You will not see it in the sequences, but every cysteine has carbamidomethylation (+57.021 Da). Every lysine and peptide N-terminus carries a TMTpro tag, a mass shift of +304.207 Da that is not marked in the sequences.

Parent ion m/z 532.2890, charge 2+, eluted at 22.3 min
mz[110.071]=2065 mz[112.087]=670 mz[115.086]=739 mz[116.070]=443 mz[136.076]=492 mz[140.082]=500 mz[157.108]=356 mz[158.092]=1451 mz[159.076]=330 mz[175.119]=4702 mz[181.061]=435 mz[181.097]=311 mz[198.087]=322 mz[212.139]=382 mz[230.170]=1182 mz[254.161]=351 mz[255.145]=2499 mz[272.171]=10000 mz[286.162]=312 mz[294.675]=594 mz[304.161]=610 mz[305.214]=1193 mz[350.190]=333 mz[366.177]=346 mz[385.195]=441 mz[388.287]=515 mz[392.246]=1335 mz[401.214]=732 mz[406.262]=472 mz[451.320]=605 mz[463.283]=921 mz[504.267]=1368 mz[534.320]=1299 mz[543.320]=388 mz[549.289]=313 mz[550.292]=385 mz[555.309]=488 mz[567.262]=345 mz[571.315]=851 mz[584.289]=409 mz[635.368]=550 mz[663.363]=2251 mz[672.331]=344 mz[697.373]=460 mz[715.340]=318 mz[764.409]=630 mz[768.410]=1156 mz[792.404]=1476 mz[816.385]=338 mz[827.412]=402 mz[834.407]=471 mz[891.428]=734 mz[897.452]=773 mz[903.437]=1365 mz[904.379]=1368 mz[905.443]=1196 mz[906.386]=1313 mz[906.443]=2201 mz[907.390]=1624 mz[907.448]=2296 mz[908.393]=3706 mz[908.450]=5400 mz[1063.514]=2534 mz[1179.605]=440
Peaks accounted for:
immonium R-NH3 112.087
y(1)-H2O 157.108
y(1)-NH3 158.092
y(1) 175.119
y(2)-H2O 254.161
y(2)-NH3 255.145
y(2) 272.171
intact tag 305.214
b(1) 392.246
y(3) 401.214
b(2) 463.283
b(3) 534.320
a(4) 635.368
b(4) 663.363
y(6) 672.331
a(5) 764.409
b(5) 792.404
First choice: SAAEEPR
ID confidence: almost certain, 99%
PTMs: only the fixed ones
Chemical formula: C38[13C]7H75N11[15N]2O16
Theoretical neutral mass: 1062.5630 Da
Precursor mass error: +0.4 ppm
Protein: AF4/FMR2 family member 4 (Aff4, Q9ESC8)
Residues: 568-574
Protein's organism: Mus musculus
Order taken from the database: none

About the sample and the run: The sample material stems from Mus musculus. Sample details: material: chondrocytes; extract: total protein (unenriched); fraction: 09. Peptides were generated by digestion with trypsin. The mass spectrometer used for acquisition was Orbitrap Fusion Lumos.